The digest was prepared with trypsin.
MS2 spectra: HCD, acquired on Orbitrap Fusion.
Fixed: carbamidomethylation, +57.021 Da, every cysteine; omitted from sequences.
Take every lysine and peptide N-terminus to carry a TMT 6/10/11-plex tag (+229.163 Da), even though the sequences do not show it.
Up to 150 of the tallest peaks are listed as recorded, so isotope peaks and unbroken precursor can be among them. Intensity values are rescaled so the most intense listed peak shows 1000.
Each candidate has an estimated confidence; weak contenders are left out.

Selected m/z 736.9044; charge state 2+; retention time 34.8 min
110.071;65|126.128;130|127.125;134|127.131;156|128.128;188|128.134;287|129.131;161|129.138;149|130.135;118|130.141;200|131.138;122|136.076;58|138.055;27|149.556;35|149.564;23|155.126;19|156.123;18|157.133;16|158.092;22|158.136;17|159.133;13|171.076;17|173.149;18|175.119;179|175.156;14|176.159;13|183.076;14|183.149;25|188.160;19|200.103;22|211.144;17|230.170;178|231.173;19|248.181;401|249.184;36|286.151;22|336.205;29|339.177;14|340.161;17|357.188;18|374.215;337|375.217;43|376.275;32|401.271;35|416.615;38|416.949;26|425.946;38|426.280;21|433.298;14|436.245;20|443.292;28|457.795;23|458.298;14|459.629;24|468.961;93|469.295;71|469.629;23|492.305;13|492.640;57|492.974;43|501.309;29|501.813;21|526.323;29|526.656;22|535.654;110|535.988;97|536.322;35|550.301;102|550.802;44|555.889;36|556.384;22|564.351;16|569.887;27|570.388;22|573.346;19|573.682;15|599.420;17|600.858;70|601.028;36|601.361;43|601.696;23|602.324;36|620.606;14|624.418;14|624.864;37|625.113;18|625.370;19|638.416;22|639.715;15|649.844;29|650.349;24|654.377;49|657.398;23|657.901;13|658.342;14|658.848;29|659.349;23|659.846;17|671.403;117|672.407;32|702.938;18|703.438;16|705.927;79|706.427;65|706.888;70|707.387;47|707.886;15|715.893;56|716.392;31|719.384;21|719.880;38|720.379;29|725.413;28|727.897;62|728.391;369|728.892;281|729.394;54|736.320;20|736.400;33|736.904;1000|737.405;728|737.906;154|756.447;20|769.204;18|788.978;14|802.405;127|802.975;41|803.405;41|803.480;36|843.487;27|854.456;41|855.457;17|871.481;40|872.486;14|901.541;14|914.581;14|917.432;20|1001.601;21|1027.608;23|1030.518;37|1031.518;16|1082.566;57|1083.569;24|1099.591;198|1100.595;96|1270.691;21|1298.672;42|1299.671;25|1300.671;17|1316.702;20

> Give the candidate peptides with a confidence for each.
GRLDAELDAQR
Confidence: 99%
Lower-ranked matches: none

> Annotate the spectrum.
175.119 [y1], 374.215 [y3], 602.324 [y5], 802.405 [y7], 917.432 [y8], 1030.518 [y9], 443.292 [b2], 671.403 [b4], 871.481 [b6], 436.245 [b6++], 1099.591 [b8], 550.301 [b8++], 649.844 [b10++], 158.092 [y1-NH3], 286.151 [y2-NH3], 357.188 [y3-NH3], 654.377 [b4-NH3], 725.413 [b5-NH3], 854.456 [b6-NH3], 1082.566 [b8-NH3], 843.487 [a6], 727.897 [p-H2O++], 728.391 [p-NH3++], 736.904 [p++], 200.103 [int(AQ)], 230.170 [tag ion], 126.128 [tag reporter], 127.125 [tag reporter], 127.131 [tag reporter], 128.128 [tag reporter], 128.134 [tag reporter], 129.131 [tag reporter], 129.138 [tag reporter], 130.135 [tag reporter], 130.141 [tag reporter], 131.138 [tag reporter], 231.173 [tag ion isotope], 375.217 [y3 isotope], 550.802 [b8++ isotope], 650.349 [b10++ isotope], 672.407 [b4 isotope], 728.892 [p-NH3++ isotope], 729.394 [p-NH3++ 2nd isotope], 737.405 [p++ isotope], 737.906 [p++ 2nd isotope], 803.405 [y7 isotope], 855.457 [b6-NH3 isotope], 872.486 [b6 isotope], 1031.518 [y9 isotope], 1083.569 [b8-NH3 isotope], 1100.595 [b8 isotope]